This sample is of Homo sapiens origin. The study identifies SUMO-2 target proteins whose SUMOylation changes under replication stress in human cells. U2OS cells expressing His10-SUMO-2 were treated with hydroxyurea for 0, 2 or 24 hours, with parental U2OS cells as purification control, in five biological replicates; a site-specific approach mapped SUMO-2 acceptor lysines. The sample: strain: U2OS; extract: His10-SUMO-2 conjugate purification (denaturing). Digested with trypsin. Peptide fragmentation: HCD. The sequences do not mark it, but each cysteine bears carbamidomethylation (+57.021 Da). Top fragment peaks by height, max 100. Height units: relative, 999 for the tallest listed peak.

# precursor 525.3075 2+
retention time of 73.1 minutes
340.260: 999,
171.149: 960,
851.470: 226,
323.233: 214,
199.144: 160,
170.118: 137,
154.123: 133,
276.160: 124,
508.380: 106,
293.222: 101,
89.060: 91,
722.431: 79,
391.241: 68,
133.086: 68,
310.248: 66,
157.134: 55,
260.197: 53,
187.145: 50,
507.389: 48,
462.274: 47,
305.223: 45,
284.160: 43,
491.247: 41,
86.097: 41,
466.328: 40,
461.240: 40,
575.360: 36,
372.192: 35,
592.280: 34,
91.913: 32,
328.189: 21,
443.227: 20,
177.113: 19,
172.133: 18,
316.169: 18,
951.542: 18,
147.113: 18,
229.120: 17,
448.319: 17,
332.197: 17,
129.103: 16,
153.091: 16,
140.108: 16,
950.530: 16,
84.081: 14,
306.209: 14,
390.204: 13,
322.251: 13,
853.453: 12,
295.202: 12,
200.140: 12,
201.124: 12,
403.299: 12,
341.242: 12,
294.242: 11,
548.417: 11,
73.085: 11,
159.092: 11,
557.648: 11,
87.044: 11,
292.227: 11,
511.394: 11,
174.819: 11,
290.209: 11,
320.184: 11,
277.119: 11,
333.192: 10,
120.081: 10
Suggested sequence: VVEFLAMLK [0.99]
PTMs: none
Monoisotopic mass: 1048.5991 Da
Cleavages seen: 8 of 8
From protein: Melanoma-associated antigen C1 (MAGEC1, O60732)
Protein's organism: Homo sapiens
Neutral mass: 1048.600 Da
Stretches of unproven order: none
Peak identities: immonium K-NH3 (84.08); immonium L/I (86.10); immonium F (120.08); y1-H2O (129.10); y1 (147.11); a2 (171.15); b2 (199.14); y2 (260.20); LAM internal (316.17); b3 (328.19); FLA internal (332.20); EFL-H2O internal (372.19); EFL internal (390.20); y3 (391.24); EFLA internal (461.24); y4 (462.27); y5 (575.36); y6 (722.43); y7 (851.47); y8 (950.53); y8 13C (951.54)